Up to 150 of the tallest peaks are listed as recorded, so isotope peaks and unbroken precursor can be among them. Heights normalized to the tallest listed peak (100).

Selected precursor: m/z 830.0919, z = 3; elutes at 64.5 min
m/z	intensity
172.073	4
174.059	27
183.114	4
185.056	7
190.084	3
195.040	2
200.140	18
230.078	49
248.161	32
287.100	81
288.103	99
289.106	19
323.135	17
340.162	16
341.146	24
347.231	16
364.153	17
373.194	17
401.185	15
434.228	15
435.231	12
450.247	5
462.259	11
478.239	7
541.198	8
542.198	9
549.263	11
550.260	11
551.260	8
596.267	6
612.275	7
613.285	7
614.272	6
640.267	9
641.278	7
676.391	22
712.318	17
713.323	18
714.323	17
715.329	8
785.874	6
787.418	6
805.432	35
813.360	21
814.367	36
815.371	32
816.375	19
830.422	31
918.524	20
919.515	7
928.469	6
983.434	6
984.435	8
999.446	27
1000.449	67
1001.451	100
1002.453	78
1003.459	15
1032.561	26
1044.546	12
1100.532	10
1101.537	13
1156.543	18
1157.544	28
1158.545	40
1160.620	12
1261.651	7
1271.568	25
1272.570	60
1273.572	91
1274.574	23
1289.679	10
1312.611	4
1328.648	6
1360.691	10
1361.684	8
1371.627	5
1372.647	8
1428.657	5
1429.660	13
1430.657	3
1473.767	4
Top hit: [+42.0106]-MNINEKDKLAEQNLETLDVTK 0.99
Molecular formula: C105H178N28O39S | Calculated monoisotopic mass: 2487.2527 Da | Intensity explained: 25% | Cleavages seen: 14 of 20 | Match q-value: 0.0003 | Residues whose order the peaks leave open: N4-K8, T16-L17, T20-K21
Fragment matches:
m/z 174.06: b1
m/z 248.16: y2
m/z 288.10: b2
m/z 289.11: b2 isotope
m/z 347.23: y3
m/z 373.19: a3
m/z 401.19: b3
m/z 462.26: y4
m/z 676.39: y6
m/z 785.87: b13²⁺
m/z 787.42: y7-H2O
m/z 805.43: y7
m/z 918.52: y8
m/z 1032.56: y9
m/z 1044.55: y18²⁺
m/z 1160.62: y10
m/z 1289.68: y11
m/z 1328.65: b11
m/z 1360.69: y12
m/z 1361.68: y12 isotope
m/z 1473.77: y13

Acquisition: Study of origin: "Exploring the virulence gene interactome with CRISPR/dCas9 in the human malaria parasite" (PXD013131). The sample under study is from Plasmodium falciparum 3D7. The sample: strain: 3D7. Digestion was done with trypsin. MS instrument: Q Exactive HF-X | fragmentation: HCD.